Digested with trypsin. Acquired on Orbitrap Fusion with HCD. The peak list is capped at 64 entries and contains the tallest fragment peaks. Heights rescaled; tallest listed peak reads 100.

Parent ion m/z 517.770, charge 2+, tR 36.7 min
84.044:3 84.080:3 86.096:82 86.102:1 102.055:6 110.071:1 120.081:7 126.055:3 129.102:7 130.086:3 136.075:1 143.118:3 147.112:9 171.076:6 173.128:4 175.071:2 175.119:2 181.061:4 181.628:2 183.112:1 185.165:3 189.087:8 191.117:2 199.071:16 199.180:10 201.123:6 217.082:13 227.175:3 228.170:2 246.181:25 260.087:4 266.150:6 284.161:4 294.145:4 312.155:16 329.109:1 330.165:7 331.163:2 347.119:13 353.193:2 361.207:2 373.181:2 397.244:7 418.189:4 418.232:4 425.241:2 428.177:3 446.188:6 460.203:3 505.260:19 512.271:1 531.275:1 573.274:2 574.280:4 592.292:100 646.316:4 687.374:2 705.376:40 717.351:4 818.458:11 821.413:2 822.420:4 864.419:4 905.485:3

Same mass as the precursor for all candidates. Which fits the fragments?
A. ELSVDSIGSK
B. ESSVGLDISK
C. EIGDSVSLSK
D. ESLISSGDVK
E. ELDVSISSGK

Which one? D, ESLISSGDVK.

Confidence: very strong
Labelled peaks: {"147.112": "y1+", "246.181": "y2+", "361.207": "y3+", "418.232": "y4+", "505.260": "y5+", "592.292": "y6+", "705.376": "y7+", "353.193": "y7++", "818.458": "y8+", "905.485": "y9+", "217.082": "b2+", "330.165": "b3+", "129.102": "y1-H2O+", "130.086": "y1-NH3+", "228.170": "y2-H2O+", "574.280": "y6-H2O+", "199.071": "b2-H2O+", "312.155": "b3-H2O+", "425.241": "b4-H2O+", "512.271": "b5-H2O+", "102.055": "a1+", "189.087": "a2+", "173.128": "internal SL-CO", "175.071": "internal SS", "183.112": "internal SL-H2O", "199.180": "internal LI-CO", "201.123": "internal SL", "227.175": "internal LI", "260.087": "internal SGD", "347.119": "internal SSGD", "84.044": "Imm-E-H2O", "84.080": "Imm-K-NH3", "86.096": "Imm-L/I"}